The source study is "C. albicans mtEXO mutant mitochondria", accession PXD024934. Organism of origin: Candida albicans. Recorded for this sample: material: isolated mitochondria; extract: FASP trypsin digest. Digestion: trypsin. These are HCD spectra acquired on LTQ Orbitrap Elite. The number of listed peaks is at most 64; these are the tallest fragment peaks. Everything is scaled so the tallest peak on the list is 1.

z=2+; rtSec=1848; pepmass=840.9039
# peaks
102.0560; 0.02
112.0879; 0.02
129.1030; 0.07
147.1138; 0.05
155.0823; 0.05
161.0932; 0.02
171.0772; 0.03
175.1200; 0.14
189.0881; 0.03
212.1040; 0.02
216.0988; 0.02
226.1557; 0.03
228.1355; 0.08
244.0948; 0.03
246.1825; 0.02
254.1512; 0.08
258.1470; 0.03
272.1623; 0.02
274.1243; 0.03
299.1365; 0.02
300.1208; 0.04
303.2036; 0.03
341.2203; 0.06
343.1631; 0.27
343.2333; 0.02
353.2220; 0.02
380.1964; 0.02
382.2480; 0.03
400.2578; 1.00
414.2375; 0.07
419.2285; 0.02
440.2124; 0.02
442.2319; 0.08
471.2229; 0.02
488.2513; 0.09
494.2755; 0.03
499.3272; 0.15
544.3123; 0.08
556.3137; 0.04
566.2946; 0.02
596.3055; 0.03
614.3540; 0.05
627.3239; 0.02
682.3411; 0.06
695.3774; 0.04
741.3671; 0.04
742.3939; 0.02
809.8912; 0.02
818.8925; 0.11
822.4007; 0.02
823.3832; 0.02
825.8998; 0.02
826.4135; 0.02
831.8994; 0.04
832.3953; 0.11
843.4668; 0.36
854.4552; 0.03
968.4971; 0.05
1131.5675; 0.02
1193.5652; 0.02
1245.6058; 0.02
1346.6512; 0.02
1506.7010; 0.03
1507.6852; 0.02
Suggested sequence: TSETNYNLNRPSER (confidence 0.90)
Formula: C68H109N23O27
Calculated monoisotopic mass: 1679.7863 Da
Mass error: +4.1 ppm
Bonds covered: 4 of 13
Stretches of unproven order: T1-S2, T4-R10, P11-E13
Fragment ions:
102.0560  imm E
112.0879  imm R-NH3
161.0932  a2
171.0772  b2-H2O
175.1200  y1
189.0881  b2
300.1208  b3-H2O
471.2229  y4-NH3
488.2513  y4
627.3239  y5-NH3
682.3411  y11²⁺
741.3671  y6-NH3
831.8994  precursor-H2O²⁺
832.3953  precursor-NH3²⁺
854.4552  y7-NH3
968.4971  y8-NH3
1131.5675  y9-NH3
1193.5652  b10
1245.6058  y10-NH3
1346.6512  y11-NH3
1506.7010  b13